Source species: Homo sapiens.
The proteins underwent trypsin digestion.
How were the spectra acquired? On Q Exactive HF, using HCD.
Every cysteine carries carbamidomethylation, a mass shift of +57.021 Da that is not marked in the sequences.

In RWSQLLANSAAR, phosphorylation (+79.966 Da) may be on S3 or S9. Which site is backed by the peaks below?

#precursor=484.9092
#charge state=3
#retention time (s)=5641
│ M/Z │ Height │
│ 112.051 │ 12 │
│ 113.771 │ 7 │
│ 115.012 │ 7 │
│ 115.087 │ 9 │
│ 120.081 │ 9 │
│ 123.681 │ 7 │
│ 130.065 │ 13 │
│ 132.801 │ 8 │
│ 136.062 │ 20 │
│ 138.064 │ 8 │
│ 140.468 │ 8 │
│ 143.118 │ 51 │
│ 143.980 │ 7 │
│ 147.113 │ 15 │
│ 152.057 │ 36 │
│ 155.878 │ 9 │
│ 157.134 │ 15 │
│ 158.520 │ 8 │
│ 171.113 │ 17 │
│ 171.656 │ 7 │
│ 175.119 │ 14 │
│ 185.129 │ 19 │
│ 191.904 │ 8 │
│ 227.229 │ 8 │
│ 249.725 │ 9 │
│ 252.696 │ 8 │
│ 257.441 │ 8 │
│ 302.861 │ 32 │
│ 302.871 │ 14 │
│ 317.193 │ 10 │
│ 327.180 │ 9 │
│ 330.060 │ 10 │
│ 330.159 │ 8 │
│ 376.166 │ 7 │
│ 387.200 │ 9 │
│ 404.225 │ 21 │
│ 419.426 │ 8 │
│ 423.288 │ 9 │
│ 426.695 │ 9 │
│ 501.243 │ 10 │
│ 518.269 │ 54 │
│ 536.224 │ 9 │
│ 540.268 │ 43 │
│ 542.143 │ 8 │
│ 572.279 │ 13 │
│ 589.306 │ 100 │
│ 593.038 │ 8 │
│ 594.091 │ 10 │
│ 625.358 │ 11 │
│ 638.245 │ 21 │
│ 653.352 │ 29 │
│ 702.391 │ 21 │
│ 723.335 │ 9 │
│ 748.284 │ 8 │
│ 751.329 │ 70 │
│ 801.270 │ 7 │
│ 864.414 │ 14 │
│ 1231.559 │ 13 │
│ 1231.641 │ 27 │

The modification is on S3: RWS(ph)QLLANSAAR. y(5) at 518.269, y(6) at 589.306 and b(5) at 751.329: consistent with S3, not with S9.

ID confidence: high
Peak labels:
157.134 → LA-CO internal
175.119 → y(1)
185.129 → LA internal
317.193 → y(3)
327.180 → b(5)-H3PO4 2+
376.166 → b(5) 2+
387.200 → y(4)-NH3
404.225 → y(4)
501.243 → y(5)-NH3
518.269 → y(5)
540.268 → b(4)-H3PO4
572.279 → y(6)-NH3
589.306 → y(6)
638.245 → b(4)
653.352 → b(5)-H3PO4
702.391 → y(7)
723.335 → a(5)
751.329 → b(5)
864.414 → b(6)